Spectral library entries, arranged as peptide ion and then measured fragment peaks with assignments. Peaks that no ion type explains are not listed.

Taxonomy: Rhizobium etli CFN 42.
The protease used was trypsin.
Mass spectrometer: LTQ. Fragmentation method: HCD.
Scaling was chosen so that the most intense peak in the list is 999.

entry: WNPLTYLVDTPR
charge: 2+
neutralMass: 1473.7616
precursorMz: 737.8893
ms2:
  136.0762: 53  # imm Y
  159.0922: 259  # imm W
  175.1195: 89  # y1
  183.1497: 209  # internal-PL-CO
  211.1447: 132  # internal-PL
  212.1036: 24  # internal-NP
  215.1400: 20  # internal-LT
  255.1457: 21  # y2-NH3
  272.1729: 58  # y2
  284.1037: 379  # b2-NH3
  294.1821: 58  # internal-PLT-H2O
  301.1304: 224  # b2
  312.1927: 100  # internal-PLT
  325.1880: 32  # internal-NPL
  373.2203: 184  # y3
  381.1560: 35  # b3-NH3
  398.1835: 22  # b3
  475.2558: 31  # internal-PLTY
  488.2478: 96  # y4
  578.8232: 110  # y10-H2O(2+)
  587.3168: 186  # y5
  587.8287: 132  # y10(2+)
  595.2894: 24  # b5-NH3
  700.4009: 243  # y6
  729.3741: 22  # precursor-NH3(2+)
  863.4643: 347  # y7
  946.5012: 27  # y8-H2O
  964.5123: 626  # y8
  1077.5978: 188  # y9
  1156.6431: 38  # y10-H2O
  1174.6495: 999  # y10
  1288.6951: 36  # y11
How sure: secure, 99%